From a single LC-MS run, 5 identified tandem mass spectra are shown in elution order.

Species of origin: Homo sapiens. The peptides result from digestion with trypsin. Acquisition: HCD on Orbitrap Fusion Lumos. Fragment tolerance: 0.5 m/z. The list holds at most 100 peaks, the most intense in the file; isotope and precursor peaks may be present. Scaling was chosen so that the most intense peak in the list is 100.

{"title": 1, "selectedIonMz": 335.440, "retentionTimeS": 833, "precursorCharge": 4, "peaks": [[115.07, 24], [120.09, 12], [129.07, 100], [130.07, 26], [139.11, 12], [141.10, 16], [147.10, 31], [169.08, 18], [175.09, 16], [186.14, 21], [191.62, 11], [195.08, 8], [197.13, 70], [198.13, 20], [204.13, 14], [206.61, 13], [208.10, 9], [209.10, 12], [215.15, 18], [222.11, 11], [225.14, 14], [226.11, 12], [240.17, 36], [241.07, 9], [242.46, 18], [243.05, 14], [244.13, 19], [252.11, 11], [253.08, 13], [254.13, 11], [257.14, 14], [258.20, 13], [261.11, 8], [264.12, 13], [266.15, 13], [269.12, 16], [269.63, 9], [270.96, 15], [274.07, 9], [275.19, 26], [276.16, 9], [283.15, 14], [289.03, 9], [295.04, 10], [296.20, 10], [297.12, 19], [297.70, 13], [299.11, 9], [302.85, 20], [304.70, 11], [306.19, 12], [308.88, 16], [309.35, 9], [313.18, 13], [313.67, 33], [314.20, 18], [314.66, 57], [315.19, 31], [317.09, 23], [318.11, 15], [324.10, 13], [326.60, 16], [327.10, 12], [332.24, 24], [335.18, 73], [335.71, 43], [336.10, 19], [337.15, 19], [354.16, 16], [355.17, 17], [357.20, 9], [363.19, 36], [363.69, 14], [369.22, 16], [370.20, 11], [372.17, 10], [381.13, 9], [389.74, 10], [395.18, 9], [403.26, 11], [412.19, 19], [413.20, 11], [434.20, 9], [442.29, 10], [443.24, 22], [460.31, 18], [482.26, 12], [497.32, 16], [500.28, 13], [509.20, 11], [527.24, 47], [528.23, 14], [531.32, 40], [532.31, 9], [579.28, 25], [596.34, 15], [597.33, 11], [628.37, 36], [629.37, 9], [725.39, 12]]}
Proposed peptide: EIEKNPPAQGKK, 0.99
Fragment matches: 129.07 -> y1-H2O, 147.10 -> y1, 215.15 -> a2, 225.14 -> b2-H2O, 243.05 -> b2, 275.19 -> y2, 314.66 -> y6(2+), 332.24 -> y3, 363.19 -> y7(2+), 372.17 -> b3, 442.29 -> y4-H2O, 460.31 -> y4, 482.26 -> b4-H2O, 500.28 -> b4, 531.32 -> y5, 532.31 -> y5 M+1, 628.37 -> y6, 629.37 -> y6 M+1, 725.39 -> y7

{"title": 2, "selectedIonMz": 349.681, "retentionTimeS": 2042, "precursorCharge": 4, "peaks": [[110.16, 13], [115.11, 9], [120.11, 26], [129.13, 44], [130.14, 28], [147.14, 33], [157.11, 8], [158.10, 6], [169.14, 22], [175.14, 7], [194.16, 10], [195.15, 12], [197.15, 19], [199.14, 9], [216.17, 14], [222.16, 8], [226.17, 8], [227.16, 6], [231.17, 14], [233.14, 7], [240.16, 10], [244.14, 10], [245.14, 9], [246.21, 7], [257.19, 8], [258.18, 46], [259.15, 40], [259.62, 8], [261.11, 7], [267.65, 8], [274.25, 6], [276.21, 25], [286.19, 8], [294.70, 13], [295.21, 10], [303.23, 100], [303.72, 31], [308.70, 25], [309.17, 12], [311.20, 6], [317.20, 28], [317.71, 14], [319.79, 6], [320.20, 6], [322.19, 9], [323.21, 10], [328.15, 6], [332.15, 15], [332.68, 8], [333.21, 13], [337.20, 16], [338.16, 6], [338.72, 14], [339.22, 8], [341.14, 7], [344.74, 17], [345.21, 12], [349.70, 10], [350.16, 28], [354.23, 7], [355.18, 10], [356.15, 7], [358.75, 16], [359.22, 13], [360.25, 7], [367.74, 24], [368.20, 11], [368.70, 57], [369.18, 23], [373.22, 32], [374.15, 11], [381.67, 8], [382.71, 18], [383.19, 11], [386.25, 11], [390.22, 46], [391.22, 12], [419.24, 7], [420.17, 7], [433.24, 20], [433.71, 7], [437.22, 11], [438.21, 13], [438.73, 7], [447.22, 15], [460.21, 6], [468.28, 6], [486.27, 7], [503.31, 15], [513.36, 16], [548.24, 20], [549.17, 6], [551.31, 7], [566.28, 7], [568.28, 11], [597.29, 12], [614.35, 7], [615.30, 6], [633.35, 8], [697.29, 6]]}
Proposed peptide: HGKNPVMELNEK, 0.99
Fragment matches: 129.13 -> y1-H2O, 147.14 -> y1, 195.15 -> b2, 276.21 -> y2, 295.21 -> a3, 323.21 -> b3, 390.22 -> y3, 391.22 -> y3 M+1, 419.24 -> b4-H2O, 437.22 -> b4, 447.22 -> b8(2+), 503.31 -> y4, 614.35 -> y5-H2O, 633.35 -> b6

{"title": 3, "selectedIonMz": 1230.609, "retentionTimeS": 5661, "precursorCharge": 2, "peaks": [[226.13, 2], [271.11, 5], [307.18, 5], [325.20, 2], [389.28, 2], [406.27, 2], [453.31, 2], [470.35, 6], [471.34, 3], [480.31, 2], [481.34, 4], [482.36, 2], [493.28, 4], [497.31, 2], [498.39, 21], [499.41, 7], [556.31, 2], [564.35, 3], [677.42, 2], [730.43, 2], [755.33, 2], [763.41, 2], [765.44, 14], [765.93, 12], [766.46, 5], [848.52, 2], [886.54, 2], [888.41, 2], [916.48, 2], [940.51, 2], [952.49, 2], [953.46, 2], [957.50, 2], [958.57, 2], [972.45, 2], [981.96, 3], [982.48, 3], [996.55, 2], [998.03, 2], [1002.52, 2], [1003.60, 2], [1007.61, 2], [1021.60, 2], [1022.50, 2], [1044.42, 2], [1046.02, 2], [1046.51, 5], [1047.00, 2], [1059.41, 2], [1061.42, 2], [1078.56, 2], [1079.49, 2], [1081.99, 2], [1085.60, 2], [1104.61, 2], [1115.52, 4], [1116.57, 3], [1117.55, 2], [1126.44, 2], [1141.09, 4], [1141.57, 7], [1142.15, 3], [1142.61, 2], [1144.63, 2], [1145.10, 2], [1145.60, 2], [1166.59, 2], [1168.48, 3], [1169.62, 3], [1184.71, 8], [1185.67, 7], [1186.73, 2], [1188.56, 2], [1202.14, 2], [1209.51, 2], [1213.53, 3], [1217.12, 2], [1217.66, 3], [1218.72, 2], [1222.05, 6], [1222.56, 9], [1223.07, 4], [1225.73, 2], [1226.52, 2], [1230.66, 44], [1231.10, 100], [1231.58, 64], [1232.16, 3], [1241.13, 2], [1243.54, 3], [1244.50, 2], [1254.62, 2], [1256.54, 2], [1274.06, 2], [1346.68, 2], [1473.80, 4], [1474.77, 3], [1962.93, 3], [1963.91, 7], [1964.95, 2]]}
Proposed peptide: KVNGVPQYAFLQYC(+57.02)DIASVC(+57.02)K, 0.99
Fragment matches: 307.18 -> y2, 325.20 -> b3-NH3, 389.28 -> y3-NH3, 406.27 -> y3, 470.35 -> a5, 480.31 -> b5-H2O, 481.34 -> b5-NH3, 493.28 -> y4, 498.39 -> b5, 499.41 -> b5 M+1, 564.35 -> y5, 677.42 -> y6, 886.54 -> b8, 940.51 -> b9-NH3, 952.49 -> y8, 953.46 -> y8 M+1, 957.50 -> b9, 981.96 -> y16(2+), 1104.61 -> b10, 1115.52 -> y9, 1116.57 -> y9 M+1, 1166.59 -> y20(2+), 1217.66 -> b11, 1218.72 -> b11 M+1, 1222.56 -> precursor-NH3(2+), 1225.73 -> y10-H2O, 1226.52 -> y10-NH3, 1243.54 -> y10, 1244.50 -> y10 M+1, 1962.93 -> y16

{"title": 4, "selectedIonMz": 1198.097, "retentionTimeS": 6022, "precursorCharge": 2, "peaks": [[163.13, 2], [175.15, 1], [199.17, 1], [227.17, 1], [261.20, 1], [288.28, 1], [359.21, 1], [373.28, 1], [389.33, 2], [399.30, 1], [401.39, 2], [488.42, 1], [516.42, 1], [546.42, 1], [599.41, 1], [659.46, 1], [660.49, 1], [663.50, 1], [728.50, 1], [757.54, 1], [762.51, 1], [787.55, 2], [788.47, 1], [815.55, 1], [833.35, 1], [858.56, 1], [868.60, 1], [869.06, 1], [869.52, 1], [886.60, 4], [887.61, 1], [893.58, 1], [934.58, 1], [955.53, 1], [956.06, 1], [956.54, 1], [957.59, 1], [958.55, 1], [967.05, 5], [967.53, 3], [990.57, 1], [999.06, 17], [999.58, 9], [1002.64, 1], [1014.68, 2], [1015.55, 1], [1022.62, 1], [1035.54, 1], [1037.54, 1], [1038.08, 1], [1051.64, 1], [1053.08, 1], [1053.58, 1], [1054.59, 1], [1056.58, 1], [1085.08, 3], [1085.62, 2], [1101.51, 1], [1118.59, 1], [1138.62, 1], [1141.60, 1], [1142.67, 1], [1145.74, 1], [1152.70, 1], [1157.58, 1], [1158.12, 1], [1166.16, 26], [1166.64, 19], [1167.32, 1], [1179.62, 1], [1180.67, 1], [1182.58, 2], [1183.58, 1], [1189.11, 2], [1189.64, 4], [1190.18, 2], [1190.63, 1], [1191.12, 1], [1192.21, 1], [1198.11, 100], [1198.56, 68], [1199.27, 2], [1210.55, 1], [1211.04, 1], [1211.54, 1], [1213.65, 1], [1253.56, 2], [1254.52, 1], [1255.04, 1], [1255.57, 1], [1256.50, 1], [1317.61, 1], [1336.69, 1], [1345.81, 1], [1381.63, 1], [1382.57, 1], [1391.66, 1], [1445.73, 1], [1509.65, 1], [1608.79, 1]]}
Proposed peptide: IIGDPYKVQQAC(+57.02)EMVM(+15.99)DILR, 0.90; else IIGDPYKVQQAC(+57.02)EM(+15.99)VMDILR, 0.05
The peaks do not settle the modification site.
Fragment matches, taking the likeliest candidate: 175.15 -> y1, 199.17 -> a2, 227.17 -> b2, 288.28 -> y2, 399.30 -> b4, 401.39 -> y3, 516.42 -> y4, 659.46 -> b6, 663.50 -> y5, 762.51 -> y6, 787.55 -> b7, 788.47 -> b7 M+1, 858.56 -> a8, 868.60 -> b8-H2O, 886.60 -> b8, 887.61 -> b8 M+1, 893.58 -> y7, 999.06 -> y16(2+), 1014.68 -> b9, 1015.55 -> b9 M+1, 1022.62 -> y8, 1085.08 -> y18(2+), 1142.67 -> b10, 1182.58 -> y9, 1183.58 -> y9 M+1, 1213.65 -> b11, 1253.56 -> y10, 1254.52 -> y10 M+1, 1381.63 -> y11, 1382.57 -> y11 M+1, 1509.65 -> y12, 1608.79 -> y13

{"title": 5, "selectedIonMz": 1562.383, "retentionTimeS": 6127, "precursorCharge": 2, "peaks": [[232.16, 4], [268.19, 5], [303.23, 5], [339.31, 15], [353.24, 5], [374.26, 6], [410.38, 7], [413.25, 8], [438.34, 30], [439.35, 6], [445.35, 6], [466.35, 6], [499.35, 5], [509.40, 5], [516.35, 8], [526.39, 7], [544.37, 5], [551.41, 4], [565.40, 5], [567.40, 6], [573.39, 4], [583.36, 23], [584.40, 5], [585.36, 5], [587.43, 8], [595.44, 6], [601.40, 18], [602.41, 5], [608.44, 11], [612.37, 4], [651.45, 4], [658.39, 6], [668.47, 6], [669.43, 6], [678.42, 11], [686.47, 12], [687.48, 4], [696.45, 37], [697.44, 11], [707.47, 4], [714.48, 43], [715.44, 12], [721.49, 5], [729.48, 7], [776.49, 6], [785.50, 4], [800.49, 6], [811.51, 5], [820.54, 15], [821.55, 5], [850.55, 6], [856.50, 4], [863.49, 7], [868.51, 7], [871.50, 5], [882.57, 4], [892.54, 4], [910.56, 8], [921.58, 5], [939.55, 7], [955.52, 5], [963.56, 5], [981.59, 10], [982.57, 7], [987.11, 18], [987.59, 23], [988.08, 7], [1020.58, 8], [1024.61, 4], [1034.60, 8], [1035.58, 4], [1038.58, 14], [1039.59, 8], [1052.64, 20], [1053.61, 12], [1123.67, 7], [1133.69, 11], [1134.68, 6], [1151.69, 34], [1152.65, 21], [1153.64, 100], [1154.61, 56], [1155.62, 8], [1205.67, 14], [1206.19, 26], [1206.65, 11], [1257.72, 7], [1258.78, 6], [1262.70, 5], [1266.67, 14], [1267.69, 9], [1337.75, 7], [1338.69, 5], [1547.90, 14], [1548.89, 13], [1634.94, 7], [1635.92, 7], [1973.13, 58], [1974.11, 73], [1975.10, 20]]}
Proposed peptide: ETSLLGLPVAAVPGALSPLAIPNAAAAAAAAAAGR, 0.98
Fragment matches: 232.16 -> y2, 303.23 -> y3, 374.26 -> y4, 413.25 -> b4-H2O, 445.35 -> y5, 499.35 -> y6-NH3, 526.39 -> b5-H2O, 544.37 -> b5, 573.39 -> a6, 583.36 -> b6-H2O, 584.40 -> b6-H2O M+1, 587.43 -> y7, 601.40 -> b6, 602.41 -> b6 M+1, 658.39 -> y8, 686.47 -> a7, 696.45 -> b7-H2O, 697.44 -> b7-H2O M+1, 714.48 -> b7, 715.44 -> b7 M+1, 729.48 -> y9, 800.49 -> y10, 811.51 -> b8, 871.50 -> y11, 882.57 -> a9, 892.54 -> b9-H2O, 910.56 -> b9, 963.56 -> b10-H2O, 981.59 -> b10, 982.57 -> b10 M+1, 987.11 -> y23(2+), 1024.61 -> a11, 1034.60 -> b11-H2O, 1038.58 -> y13-H2O, 1052.64 -> b11, 1053.61 -> b11 M+1, 1123.67 -> a12, 1133.69 -> b12-H2O, 1151.69 -> b12, 1152.65 -> b12 M+1, 1153.64 -> y14, 1154.61 -> y14 M+1, 1205.67 -> y28(2+), 1266.67 -> y15, 1267.69 -> y15 M+1, 1337.75 -> y16, 1338.69 -> y16 M+1, 1547.90 -> y18, 1548.89 -> y18 M+1, 1634.94 -> y19, 1635.92 -> y19 M+1, 1973.13 -> y23, 1974.11 -> y23 M+1